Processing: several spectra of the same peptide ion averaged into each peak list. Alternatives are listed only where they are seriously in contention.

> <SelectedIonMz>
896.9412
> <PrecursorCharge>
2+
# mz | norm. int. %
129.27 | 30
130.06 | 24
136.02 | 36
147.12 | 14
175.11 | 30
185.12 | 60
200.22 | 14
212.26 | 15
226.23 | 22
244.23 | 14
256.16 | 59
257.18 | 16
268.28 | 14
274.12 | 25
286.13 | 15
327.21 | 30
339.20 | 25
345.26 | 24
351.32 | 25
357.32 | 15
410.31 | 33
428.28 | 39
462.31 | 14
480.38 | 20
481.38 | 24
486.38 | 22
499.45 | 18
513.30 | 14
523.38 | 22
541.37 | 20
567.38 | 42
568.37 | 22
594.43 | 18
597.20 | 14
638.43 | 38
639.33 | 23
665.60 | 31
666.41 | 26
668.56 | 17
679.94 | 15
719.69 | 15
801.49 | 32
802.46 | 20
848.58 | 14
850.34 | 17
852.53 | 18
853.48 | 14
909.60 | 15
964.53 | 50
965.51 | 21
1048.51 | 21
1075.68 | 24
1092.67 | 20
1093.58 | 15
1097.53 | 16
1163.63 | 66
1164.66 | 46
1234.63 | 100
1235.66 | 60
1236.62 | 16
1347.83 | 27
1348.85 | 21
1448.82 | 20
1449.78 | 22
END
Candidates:
- TTAATIAAQYYASEGFK (prob. 99%)
Mods: none
Calculated mass: 1791.8679 Da
Intensity explained: 63%
Fragment ions:
y11: 1234.63
y10: 1163.63
y11 iso1: 1235.66
b2-H2O: 185.12
b3-H2O: 256.16
y8: 964.53
y10 iso1: 1164.66
y5: 567.38
b5-H2O: 428.28
y6: 638.43
Y immonium: 136.02
y7: 801.49
y12-H2O^2: 665.60
b4-H2O: 327.21
y1-H2O: 129.27
a2: 175.11
y12: 1347.83
b3: 274.12
y3: 351.32
b4: 345.26
y13 iso1: 1449.78
y12 iso1: 1348.85
y8 iso1: 965.51
y7 iso1: 802.46
y13: 1448.82
y4: 480.38
y9: 1092.67
b6-H2O: 541.37
y9 iso1: 1093.58
y4-H2O: 462.31
y1: 147.12

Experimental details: Sample origin: Zea mays. The fragments were produced by HCD. MS2 resolution: low (0.5 m/z tolerance).